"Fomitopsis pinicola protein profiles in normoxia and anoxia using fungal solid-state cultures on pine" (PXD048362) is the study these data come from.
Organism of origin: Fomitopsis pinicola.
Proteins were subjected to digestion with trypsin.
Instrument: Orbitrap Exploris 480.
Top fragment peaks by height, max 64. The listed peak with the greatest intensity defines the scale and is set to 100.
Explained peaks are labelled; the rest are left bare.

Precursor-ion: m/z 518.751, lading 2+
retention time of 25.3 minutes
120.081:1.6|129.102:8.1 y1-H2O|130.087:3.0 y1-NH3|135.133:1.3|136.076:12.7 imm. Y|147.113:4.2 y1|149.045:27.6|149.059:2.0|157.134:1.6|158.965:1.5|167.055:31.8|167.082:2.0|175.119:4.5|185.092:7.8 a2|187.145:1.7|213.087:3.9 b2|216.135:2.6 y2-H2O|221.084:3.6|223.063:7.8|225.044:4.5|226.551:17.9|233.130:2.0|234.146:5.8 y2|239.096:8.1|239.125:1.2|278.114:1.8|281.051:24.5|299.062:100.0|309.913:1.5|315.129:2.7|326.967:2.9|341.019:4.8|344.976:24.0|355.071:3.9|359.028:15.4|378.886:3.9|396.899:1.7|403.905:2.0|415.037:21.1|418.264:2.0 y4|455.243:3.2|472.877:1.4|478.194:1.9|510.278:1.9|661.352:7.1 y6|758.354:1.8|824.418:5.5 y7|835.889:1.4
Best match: DPYNEAISK
ID confidence: 0.90
Alternatives: -
Modified residues: none; Molecular formula: C45H69N11O17; Explained intensity: 15%; Cleavages seen: 5 of 8; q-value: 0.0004; Protein: Alpha-1,4 glucan phosphorylase (FOMPIDRAFT_1124792, S8FLU7); Location: 139-147; Neutral mass: 1035.487 Da